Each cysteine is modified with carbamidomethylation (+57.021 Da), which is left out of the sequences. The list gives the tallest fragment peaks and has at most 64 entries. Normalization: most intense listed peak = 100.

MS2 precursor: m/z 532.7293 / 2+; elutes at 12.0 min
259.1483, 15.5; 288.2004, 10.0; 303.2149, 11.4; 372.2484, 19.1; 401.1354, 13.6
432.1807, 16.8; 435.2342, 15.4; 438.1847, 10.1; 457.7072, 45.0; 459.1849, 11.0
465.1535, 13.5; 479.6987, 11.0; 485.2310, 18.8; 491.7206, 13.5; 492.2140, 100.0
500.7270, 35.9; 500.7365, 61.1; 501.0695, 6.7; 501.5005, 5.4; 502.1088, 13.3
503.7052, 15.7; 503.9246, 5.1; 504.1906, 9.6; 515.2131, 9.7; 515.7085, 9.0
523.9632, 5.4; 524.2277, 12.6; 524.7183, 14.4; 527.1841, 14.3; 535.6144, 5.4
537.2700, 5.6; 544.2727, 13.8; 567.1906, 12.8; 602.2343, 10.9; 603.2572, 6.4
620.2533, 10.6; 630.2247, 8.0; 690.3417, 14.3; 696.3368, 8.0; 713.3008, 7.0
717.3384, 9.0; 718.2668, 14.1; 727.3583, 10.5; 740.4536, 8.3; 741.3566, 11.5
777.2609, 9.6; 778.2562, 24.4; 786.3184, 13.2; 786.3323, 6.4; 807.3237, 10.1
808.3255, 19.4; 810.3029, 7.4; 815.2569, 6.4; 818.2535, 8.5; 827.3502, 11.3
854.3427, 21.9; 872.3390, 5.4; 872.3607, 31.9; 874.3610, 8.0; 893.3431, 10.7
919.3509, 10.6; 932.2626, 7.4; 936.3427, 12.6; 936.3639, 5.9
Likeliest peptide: KEY(ph)EM(ox)LR
Conf.: 0.90
Other possibilities: none
PTMs: phosphorylation on Y3 and oxidation on M5; Elemental formula: C42H70N11O17PS; Matched intensity: 15%; Cleavages seen: 4 of 6; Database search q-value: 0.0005; Neutral mass: 1063.444 Da; Order not shown by the fragments: Y3-E4, L6-R7
Assigned peaks:
* 288.2004 = y2
* 435.2342 = y3
* 500.7270 = parent-CH4SO++
* 630.2247 = b4
* 777.2609 = b5
* 807.3237 = y5
* 872.3390 = b6-H2O
* 872.3607 = y6-CH4SO
* 936.3427 = y6

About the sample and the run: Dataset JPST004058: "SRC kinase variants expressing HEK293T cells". Derived from Homo sapiens. Sample conditions: strain: HEK293T; material: cell lysate; extract: TiO2 phosphopeptide enrichment. Proteins were cut into peptides with trypsin.